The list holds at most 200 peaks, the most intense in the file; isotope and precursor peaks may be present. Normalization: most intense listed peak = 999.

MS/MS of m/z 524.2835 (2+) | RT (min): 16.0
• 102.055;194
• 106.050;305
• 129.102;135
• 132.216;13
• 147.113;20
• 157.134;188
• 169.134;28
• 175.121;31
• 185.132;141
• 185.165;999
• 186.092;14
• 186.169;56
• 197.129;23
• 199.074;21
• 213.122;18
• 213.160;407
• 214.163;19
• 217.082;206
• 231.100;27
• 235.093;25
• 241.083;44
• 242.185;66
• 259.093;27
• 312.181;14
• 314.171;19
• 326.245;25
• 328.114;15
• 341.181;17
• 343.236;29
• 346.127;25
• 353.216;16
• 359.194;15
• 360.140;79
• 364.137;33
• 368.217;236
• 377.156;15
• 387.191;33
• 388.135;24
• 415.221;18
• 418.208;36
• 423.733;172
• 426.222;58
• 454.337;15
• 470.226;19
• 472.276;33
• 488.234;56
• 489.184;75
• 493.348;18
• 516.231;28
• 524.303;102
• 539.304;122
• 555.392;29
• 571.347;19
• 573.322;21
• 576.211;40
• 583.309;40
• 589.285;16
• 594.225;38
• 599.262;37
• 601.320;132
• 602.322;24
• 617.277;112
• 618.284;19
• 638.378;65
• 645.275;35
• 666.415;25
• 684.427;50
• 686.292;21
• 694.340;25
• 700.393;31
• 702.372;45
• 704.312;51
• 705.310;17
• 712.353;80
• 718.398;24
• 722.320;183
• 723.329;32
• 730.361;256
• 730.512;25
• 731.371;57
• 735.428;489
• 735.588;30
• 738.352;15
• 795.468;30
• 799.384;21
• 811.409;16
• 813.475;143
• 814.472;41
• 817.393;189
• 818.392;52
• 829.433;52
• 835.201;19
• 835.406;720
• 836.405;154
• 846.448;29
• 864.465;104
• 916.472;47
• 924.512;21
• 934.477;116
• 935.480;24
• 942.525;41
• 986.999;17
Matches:
  LVIKTEEES, 99%
Mods: none
Molecular formula: C45H78N10O18
Theoretical neutral mass: 1046.5496 Da
Precursor mass error: +2.8 ppm
Matched intensity: 59%
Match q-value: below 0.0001
Neutral mass: 1046.552 Da
Fragment annotation:
102.055 → imm E
106.050 → y1
185.165 → a2
186.169 → a2 isotope
213.160 → b2
214.163 → b2 isotope
217.082 → y2-H2O
231.100 → int. TE
235.093 → y2
241.083 → int. EE-H2O
242.185 → int. IK
259.093 → int. EE
326.245 → b3
341.181 → int. KTE-H2O
343.236 → int. IKT
346.127 → y3-H2O
359.194 → int. KTE
360.140 → int. TEE
364.137 → y3
388.135 → int. EEE
418.208 → y7++
454.337 → b4
472.276 → int. IKTE
488.234 → int. KTEE
489.184 → int. TEEE
555.392 → b5
576.211 → y5-H2O
594.225 → y5
666.415 → b6-H2O
684.427 → b6
704.312 → y6-H2O
705.310 → y6-H2O isotope
722.320 → y6
723.329 → y6 isotope
795.468 → b7-H2O
813.475 → b7
814.472 → b7 isotope
817.393 → y7-H2O
818.392 → y7-H2O isotope
835.406 → y7
836.405 → y7 isotope
916.472 → y8-H2O
924.512 → b8-H2O
934.477 → y8
935.480 → y8 isotope
942.525 → b8
Looks chimeric with: ALEPVLNHR, 2+, precursor 524.80. Ions: y1 175.121, y2 312.181, b3 314.171, y3 426.222, y4 539.304, y5 638.378, y6 735.428, y7 864.465

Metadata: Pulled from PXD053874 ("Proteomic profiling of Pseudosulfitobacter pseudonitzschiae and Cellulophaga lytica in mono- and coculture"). Organisms in this study: Cellulophaga lytica and Pseudosulfitobacter pseudonitzschiae. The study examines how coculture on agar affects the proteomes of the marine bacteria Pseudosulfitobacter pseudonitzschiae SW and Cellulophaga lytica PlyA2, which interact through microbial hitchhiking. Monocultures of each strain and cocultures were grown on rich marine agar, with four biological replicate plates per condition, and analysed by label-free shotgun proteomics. Sample conditions: material: cells from agar colonies; medium: RMAR agar (1.2% agar). Protease used: trypsin. The instrument was Orbitrap Exploris 480, and the fragmentation method was HCD.